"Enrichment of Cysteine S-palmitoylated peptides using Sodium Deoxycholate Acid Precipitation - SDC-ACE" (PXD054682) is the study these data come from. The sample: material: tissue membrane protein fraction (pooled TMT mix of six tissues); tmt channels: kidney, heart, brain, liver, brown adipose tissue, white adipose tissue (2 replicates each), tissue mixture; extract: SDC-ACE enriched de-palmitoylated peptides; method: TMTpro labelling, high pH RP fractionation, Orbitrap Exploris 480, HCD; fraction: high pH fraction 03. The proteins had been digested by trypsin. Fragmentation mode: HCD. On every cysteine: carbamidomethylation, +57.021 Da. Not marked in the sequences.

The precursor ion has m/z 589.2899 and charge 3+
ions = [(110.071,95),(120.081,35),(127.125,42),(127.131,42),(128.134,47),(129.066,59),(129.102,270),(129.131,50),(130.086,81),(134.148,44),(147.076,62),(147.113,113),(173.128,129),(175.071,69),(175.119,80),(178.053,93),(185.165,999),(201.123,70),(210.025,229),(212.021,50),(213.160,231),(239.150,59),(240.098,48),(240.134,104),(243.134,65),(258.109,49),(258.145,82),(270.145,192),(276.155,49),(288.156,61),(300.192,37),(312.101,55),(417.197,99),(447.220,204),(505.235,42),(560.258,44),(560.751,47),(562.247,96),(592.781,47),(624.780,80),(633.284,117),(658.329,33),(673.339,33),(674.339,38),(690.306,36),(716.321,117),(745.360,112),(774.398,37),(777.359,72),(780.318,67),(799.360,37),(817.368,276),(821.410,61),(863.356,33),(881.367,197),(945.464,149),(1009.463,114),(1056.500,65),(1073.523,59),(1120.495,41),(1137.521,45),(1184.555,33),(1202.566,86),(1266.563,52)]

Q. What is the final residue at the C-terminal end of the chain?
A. K (lysine).

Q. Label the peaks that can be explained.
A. y_1 +K = 147.113, y_2 +E = 276.155, y_4 +GN = 447.220, y_5 +D = 562.247, y_6 +A = 633.284, y_7 +M(+15.99) = 780.318, y_8 +T = 881.367, y_9 +K = 1009.463, y_9^2 = 505.235, y_10 +Q = 1137.521, y_11 +E = 1266.563, y_14^2 +SSI = 777.359, b_2 +VI = 213.160, b_3 +S = 300.192, y_1-H2O = 129.102, y_1-NH3 = 130.086, y_2-H2O = 258.145, y_7-CH4SO = 716.321, y_8-CH4SO = 817.368, y_8-H2O = 863.356, y_9-CH4SO = 945.464, y_10-CH4SO = 1073.523, y_10-NH3 = 1120.495, y_10-H2O^2 = 560.258, y_10-NH3^2 = 560.751, y_11-CH4SO = 1202.566, y_11-H2O^2 = 624.780, y_14-CH4SO^2 = 745.360, a_2 = 185.165, int. SS-CO = 147.076, int. IS-CO = 173.128, int. SS = 175.071, int. IS = 201.123, int. EQ-H2O = 240.098, int. IE = 243.134, int. EQ = 258.109, int. ISS-H2O = 270.145, int. ISS = 288.156, int. SSIE = 417.197

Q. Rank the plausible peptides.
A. VISSIEQKTM(+15.99)ADGNEK
Reliability: fairly confident, 90%

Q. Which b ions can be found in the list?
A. b2 and b3.